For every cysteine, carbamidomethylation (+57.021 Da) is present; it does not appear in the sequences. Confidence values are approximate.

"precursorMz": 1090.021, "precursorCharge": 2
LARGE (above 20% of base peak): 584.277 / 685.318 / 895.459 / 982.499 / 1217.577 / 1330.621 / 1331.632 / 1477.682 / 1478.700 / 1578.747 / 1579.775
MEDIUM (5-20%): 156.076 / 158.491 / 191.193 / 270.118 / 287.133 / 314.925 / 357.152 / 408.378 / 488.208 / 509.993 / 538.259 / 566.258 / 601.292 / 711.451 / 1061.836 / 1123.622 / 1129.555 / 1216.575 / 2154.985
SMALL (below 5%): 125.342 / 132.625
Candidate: TGQNSLTFNSFSPLTNLSNH
Reliability: near certain, 99%
Modified residues: none; Explained intensity: 64%; Organism: Homo sapiens; Residues whose order the peaks leave open: T1-Q3, N4-S5, T7-F8, N9-S10, P13-L14, N16-L17
Identified fragments:
  156.076 y_1
  270.118 y_2
  287.133 b_3
  357.152 y_3
  488.208 b_5
  584.277 y_5
  601.292 b_6
  685.318 y_6
  895.459 y_8
  982.499 y_9
  1129.555 y_10
  1330.621 y_12
  1331.632 y_12 M+1
  1578.747 y_14

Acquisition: Sample from Homo sapiens. Frag. method: HCD.